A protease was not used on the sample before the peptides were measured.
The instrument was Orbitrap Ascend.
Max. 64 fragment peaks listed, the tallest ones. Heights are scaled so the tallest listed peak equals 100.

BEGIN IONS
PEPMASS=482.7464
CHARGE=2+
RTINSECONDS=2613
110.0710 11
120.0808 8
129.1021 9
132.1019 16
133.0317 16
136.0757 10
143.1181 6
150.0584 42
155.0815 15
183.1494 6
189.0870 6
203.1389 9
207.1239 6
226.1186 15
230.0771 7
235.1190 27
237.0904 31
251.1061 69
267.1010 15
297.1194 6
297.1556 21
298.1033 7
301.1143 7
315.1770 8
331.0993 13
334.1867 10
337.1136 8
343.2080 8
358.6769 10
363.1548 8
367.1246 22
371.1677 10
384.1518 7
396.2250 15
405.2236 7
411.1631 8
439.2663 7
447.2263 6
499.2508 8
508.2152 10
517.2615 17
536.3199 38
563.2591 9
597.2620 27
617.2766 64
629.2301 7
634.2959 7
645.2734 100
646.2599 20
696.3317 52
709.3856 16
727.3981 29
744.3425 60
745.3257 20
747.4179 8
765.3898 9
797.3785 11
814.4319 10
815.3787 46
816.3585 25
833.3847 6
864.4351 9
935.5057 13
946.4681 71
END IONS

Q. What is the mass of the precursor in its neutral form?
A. Taking the proton mass 1.00728 off the m/z and then multiplying by 2 gives 963.478 Da.

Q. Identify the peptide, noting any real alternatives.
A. QADNPHVAL
ID confidence: 99%

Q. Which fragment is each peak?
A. 132.10 (y1); 203.14 (y2); 439.27 (y4); 536.32 (y5); 765.39 (y7); 833.38 (b8); 297.12 (b3-18); 298.10 (b3-17); 411.16 (b4-18); 508.22 (b5-18); 645.27 (b6-18); 646.26 (b6-17); 744.34 (b7-18); 745.33 (b7-17); 815.38 (b8-18); 816.36 (b8-17); 301.11 (int ADN); 334.19 (int PHV); 405.22 (int PHVA); 110.07 (H immonium)

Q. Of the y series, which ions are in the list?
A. y1, y2, y4, y5 and y7.

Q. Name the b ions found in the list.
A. b8.

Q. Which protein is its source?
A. Hypoxia up-regulated protein 1 (HYOU1, Q9Y4L1), residues 107 to 115.